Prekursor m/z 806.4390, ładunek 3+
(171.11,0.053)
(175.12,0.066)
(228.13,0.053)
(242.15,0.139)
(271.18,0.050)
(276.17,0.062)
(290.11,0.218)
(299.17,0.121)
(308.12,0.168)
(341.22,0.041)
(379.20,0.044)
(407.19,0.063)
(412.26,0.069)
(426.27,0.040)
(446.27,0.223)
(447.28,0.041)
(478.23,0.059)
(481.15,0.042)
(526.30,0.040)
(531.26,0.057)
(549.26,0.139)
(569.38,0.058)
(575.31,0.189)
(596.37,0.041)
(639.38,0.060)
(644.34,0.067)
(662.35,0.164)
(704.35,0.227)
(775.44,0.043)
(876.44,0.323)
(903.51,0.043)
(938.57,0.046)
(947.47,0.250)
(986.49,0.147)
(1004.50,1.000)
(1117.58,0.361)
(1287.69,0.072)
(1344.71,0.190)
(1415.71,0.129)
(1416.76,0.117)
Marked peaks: 175.12 (y1 +R), 276.17 (y2 +T), 446.27 (y4 +GL), 575.31 (y5 +E), 704.35 (y6 +E), 876.44 (y8 +AT), 947.47 (y9 +A), 1004.50 (y10 +G), 1117.58 (y11 +L), 1287.69 (y13 +GL), 644.34 (y13^2), 1344.71 (y14 +G), 308.12 (b3 +GSY), 407.19 (b4 +V), 478.23 (b5 +A), 549.26 (b6 +A), 662.35 (b7 +I), 775.44 (b8 +I), 986.49 (y10-H2O), 290.11 (b3-H2O), 531.26 (b6-H2O), 379.20 (a4), 171.11 (internal-VA), 228.13 (internal-GAV), 242.15 (internal-VAA), 299.17 (internal-GAVA), 341.22 (internal-IGAV)
Putative peptide: GSYVAAIIGAVAGGLLGAATEEGLTR - confident
Modifications: none | Chemical formula: C106H177N29O35 | Explained intensity: 85% | Cleavages seen: 17 of 25 | Source protein: Glycine zipper 2TM domain-containing protein (PA1053, Q9I4S1) | Taxon: Pseudomonas aeruginosa | Stretches of unproven order: G1-Y3, G9-A12, G14-L15, A19-T20, G23-L24

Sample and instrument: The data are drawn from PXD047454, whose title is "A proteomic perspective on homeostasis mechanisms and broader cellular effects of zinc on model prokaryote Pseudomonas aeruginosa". Taxon: Pseudomonas aeruginosa PAO1. The sample: material: cells; medium: M9 minimal medium; time: 16 h (mid-log phase). Enzyme: trypsin. The instrument in this experiment was Q Exactive.